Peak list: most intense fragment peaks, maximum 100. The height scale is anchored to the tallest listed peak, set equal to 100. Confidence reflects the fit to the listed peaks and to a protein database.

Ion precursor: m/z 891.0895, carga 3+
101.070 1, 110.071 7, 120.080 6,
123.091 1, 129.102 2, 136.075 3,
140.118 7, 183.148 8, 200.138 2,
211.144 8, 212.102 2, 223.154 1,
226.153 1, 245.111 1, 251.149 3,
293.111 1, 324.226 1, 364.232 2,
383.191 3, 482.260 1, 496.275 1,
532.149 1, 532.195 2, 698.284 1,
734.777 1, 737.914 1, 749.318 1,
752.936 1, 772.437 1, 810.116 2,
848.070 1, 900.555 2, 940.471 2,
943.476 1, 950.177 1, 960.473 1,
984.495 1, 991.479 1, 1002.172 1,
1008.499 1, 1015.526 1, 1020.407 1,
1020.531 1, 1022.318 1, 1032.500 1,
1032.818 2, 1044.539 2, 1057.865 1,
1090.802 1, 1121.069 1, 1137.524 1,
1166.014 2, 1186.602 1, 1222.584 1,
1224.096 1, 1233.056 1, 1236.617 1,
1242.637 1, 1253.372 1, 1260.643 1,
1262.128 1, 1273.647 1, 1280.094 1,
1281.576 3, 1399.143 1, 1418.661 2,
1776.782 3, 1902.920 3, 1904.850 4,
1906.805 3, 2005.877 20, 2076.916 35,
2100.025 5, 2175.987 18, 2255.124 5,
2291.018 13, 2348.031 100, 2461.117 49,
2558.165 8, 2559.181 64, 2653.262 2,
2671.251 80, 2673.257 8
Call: LPIGDVATQYFADRDMFCAGRVPE, 0.90
Mods: none
Calculated mass: 2670.2570 Da
Explained intensity: 67%
Bonds covered: 10 of 23
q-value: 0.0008
Species: Bos taurus
Precursor neutral mass: 2670.247 Da
Peak labels: y21+ (2348.031); prec+ (2671.251); y22+ (2461.117); y18+ (2076.916); y17+ (2005.877); y19+ (2175.987); y20+ (2291.018); a2+ (183.148); y23+ (2558.165); b2+ (211.144); F immonium (120.080); y16+ (1904.850); y15+ (1776.782); Y immonium (136.075); internal PIGD (383.191); y21-NH3++ (1166.014); b5+ (496.275); Q immonium (101.070); y2+ (245.111); internal PIGDV (482.260); b3+ (324.226)

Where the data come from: The analysed material came from Bos taurus. Which protease was used? None; the peptides were measured undigested.